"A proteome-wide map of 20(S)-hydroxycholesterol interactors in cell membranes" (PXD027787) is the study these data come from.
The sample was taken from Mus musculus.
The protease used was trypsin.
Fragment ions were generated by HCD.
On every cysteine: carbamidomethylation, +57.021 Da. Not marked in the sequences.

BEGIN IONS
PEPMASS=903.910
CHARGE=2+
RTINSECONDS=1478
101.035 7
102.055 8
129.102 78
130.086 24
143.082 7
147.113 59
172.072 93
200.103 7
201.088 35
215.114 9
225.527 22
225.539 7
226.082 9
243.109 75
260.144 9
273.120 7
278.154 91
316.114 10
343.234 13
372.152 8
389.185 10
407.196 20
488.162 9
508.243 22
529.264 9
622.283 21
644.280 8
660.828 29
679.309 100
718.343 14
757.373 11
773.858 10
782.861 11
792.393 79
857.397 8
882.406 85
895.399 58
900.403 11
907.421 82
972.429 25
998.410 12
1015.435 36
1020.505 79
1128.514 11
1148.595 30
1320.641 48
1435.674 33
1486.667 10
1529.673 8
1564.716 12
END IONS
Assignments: 147.113: y1 +K | 278.154: y2 +M | 407.196: y3 +E | 508.243: y4 +T | 622.283: y5 +N | 679.309: y6 +G | 792.393: y7 +I | 907.421: y8 +D | 1020.505: y9 +L | 1148.595: y10 +K | 1320.641: y12 +GD | 660.828: y12++ | 1435.674: y13 +D | 718.343: y13++ | 1564.716: y14 +E | 782.861: y14++ | 101.035: b1 +[+43.0058]-G | 172.072: b2 +A | 243.109: b3 +A | 372.152: b4 +E | 900.403: b9 | 1015.435: b10 +D | 1128.514: b11 +I | 1529.673: b15 | 129.102: y1-H2O | 130.086: y1-NH3 | 260.144: y2-H2O | 389.185: y3-H2O | 773.858: y14-H2O++ | 998.410: b10-NH3 | 215.114: a3 | 895.399: precursor-NH3++ | 143.082: AA internal | 201.088: AE internal | 273.120: GNT internal | 316.114: AED internal | 102.055: imm E
ID: [+43.0058]-GAAEDGDKLDIGNTEMK
Probability correct: 85%
PTMs: carbamylation on the N-terminus
Calculated mass: 1805.8102 Da
Intensity explained: 85%
Bond coverage: 15 of 16
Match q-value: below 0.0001
Observed mass: 1805.805 Da